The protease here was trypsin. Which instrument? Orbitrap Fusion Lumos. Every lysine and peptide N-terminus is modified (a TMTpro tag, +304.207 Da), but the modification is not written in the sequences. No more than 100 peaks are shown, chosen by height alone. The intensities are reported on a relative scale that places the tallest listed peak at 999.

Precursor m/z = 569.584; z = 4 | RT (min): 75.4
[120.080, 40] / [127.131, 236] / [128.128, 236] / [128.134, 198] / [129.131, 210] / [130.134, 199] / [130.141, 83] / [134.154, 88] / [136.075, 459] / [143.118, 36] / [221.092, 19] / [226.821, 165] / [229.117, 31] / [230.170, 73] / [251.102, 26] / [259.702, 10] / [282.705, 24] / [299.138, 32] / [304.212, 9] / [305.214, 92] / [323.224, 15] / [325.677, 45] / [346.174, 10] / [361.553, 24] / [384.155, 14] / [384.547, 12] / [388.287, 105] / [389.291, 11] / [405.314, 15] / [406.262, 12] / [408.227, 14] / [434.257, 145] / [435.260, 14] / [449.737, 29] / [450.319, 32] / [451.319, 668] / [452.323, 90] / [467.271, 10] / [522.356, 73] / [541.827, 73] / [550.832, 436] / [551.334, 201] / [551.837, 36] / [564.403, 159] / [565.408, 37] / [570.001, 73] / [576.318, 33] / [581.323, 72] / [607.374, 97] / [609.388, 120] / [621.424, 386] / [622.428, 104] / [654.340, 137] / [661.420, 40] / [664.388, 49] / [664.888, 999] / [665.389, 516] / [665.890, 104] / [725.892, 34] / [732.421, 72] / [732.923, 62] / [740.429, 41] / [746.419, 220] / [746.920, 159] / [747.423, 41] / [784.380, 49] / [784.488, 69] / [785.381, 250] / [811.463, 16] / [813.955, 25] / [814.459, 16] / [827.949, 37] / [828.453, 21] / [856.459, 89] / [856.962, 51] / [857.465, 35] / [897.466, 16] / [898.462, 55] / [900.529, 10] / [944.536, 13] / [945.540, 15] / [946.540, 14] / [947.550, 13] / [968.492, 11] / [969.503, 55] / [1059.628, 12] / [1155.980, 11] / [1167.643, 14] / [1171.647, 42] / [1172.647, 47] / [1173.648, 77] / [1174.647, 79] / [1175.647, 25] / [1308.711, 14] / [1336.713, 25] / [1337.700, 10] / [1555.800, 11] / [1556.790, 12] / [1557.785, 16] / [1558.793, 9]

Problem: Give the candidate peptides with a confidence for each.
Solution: EFSKLDYYGLK 0.99

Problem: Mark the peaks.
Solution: 664.888 is b6++, 451.319 is y1, 665.389 is b6++ iso1, 136.075 is immonium Y, 550.832 is b4++, 621.424 is y3, 128.128 is reporter, 127.131 is reporter, 746.419 is b7++, 129.131 is reporter, 551.334 is b4++ iso1, 130.134 is reporter, 128.134 is reporter, 746.920 is b7++ iso1, 564.403 is y2, 434.257 is b1, 622.428 is y3 iso1, 665.890 is b6++ iso2, 607.374 is b5++, 305.214 is tag ion, 452.323 is y1 iso1, 856.459 is b9++, 134.154 is reporter, 130.141 is reporter, 541.827 is b4-H2O++, 581.323 is b2, 784.488 is y4, 856.962 is b9++ iso1, 747.423 is b7++ iso2, 120.080 is immonium F, 661.420 is int KLD, 565.408 is y2 iso1, 827.949 is b8++, 551.837 is b4++ iso2, 857.465 is b9++ iso2, 229.117 is int LD, 282.705 is y2++, 828.453 is b8++ iso1, 221.092 is int YG, 435.260 is b1 iso1, 384.155 is int YYG, 406.262 is a1
Probably co-isolated: YADMLAMSAK, 3+, precursor 570.31. Ions: 522.356 is y2, 609.388 is y3, 654.340 is b3, 740.429 is y4, 785.381 is b4, 811.463 is y5, 898.462 is b5, 969.503 is b6